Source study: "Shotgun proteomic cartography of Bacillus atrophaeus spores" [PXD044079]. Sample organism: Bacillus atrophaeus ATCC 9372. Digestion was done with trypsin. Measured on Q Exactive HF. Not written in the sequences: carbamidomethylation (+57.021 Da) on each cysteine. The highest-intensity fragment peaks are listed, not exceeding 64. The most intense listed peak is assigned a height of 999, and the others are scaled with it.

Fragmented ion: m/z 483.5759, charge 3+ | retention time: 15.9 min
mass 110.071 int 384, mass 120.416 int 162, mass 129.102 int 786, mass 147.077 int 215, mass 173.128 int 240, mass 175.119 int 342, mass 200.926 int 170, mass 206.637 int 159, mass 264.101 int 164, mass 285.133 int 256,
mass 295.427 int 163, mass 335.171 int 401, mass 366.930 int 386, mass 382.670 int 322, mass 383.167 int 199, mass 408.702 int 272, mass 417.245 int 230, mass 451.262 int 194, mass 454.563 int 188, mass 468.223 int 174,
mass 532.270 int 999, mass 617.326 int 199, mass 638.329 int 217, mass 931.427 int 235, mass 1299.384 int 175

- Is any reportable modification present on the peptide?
  No.

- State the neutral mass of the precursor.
  Subtract 1.00728 from the m/z and multiply the result by 3: 1447.706 Da.

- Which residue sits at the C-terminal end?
  Residue: arginine (R).

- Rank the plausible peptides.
  SSSKKDFHDIER
Certainty: firm
Not ruled out: none

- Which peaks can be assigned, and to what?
  175.119 (y1); 417.245 (y3); 532.270 (y4); 335.171 (y5(2+)); 408.702 (y6(2+)); 931.427 (y7); 454.563 (y11(3+)); 147.077 (a2); 285.133 (internal-FH); 110.071 (imm H)